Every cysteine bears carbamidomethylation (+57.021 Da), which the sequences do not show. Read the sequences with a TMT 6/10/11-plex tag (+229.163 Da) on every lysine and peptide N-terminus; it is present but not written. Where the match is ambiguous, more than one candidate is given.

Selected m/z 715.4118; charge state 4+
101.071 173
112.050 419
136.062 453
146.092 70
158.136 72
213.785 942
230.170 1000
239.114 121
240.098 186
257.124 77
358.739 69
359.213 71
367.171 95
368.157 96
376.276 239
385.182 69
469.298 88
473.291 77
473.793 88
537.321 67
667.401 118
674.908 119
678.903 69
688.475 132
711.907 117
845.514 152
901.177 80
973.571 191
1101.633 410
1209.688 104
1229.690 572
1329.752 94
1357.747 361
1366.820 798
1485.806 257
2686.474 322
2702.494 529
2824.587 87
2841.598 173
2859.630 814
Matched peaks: 230.170 intact tag, 1229.690 b6, 1101.633 b5, 1357.747 b7, 1485.806 b8, 376.276 y1, 973.571 b4, 101.071 Q immonium, 845.514 b3, 688.475 a2, 1329.752 a7, 359.213 b1, 358.739 b2²⁺, 385.182 int. QQQ, 678.903 y7-NH3²⁺
ID: EKEQQQQQQQQQQKK - firm, 99%
Modifications: only the fixed ones
Calculated mass: 2857.6181 Da
Precursor error: -0.0 ppm
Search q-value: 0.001
Protein: ATP-binding cassette sub-family F member 1 (ABCF1, Q8NE71)
Protein positions: 61-75

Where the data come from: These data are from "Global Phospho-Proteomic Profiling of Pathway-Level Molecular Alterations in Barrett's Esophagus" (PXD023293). Origin (species): Homo sapiens. Recorded for this sample: material: esophageal biopsy; multiplexed: Barrett's esophagus, paired adjacent normal and non-Barrett's control biopsies. Cleavage enzyme: trypsin. Mass spectrometer used: Q Exactive HF-X. Note that fragments of known charge are reported as if singly charged.